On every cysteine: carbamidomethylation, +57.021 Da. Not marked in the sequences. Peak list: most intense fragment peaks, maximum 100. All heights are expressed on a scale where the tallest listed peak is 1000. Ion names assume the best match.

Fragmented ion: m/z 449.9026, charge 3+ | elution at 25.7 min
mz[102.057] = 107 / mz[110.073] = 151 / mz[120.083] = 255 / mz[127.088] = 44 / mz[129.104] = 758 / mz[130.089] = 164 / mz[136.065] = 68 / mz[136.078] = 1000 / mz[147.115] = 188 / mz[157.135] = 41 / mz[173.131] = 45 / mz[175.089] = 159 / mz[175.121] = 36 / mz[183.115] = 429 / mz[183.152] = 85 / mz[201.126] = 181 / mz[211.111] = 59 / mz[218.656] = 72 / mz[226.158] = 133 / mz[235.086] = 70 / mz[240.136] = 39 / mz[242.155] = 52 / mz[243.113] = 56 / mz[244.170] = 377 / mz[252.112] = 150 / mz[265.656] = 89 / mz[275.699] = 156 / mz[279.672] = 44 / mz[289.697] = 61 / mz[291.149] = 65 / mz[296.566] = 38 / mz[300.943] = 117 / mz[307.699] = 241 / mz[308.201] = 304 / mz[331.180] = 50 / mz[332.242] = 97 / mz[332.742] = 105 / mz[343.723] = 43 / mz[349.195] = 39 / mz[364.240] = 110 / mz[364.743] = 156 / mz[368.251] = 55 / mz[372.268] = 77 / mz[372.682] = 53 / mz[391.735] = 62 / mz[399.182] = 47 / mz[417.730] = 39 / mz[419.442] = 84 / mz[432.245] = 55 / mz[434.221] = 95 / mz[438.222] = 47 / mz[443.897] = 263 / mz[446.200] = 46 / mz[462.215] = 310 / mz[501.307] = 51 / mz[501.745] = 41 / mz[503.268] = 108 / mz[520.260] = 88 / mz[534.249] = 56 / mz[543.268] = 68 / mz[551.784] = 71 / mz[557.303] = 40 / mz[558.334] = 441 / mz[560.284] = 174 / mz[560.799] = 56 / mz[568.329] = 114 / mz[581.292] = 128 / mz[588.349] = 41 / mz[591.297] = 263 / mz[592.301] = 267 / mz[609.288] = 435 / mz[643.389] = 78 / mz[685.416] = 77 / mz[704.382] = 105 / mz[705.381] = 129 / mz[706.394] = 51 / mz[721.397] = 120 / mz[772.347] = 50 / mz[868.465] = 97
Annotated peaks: 147.115 = y_1 +K, 244.170 = y_2 +P, 372.268 = y_3 +K, 501.307 = y_4 +E, 558.334 = y_5 +G, 279.672 = y_5^2+, 721.397 = y_6 +Y, 868.465 = y_7 +F, 503.268 = y_8^2+ +H, 560.284 = y_9^2+ +N, 129.104 = y_1-18, 130.089 = y_1-17, 226.158 = y_2-18, 242.155 = y_4-18^2+, 704.382 = y_6-17, 551.784 = y_9-17^2+, 211.111 = b_2-18, 462.215 = b_4-18, 609.288 = b_5-18, 772.347 = b_6-18, 102.057 = a_1, 201.126 = a_2, 443.897 = precursor-18^3+, 252.112 = internal-NH, 399.182 = internal-NHF, 110.073 = imm(H), 120.083 = imm(F), 136.078 = imm(Y)
Hits:
1. EVNHFYGEKPK	99%
Mods: none | Formula: C62H90N16O18 | Theoretical neutral mass: 1346.6619 Da | Mass error: +17.8 ppm | Bond coverage: 9 of 10 | Measured neutral mass: 1346.686 Da | Order not shown by the fragments: E1-V2

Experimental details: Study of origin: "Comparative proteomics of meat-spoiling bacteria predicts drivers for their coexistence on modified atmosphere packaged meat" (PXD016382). Recorded for this sample: material: bacterial cells; medium: meat simulation medium; time: exponential growth phase. Peptides were generated by digestion with trypsin. Mass spectrometer: Q Exactive HF-X. Fragmentation method: HCD.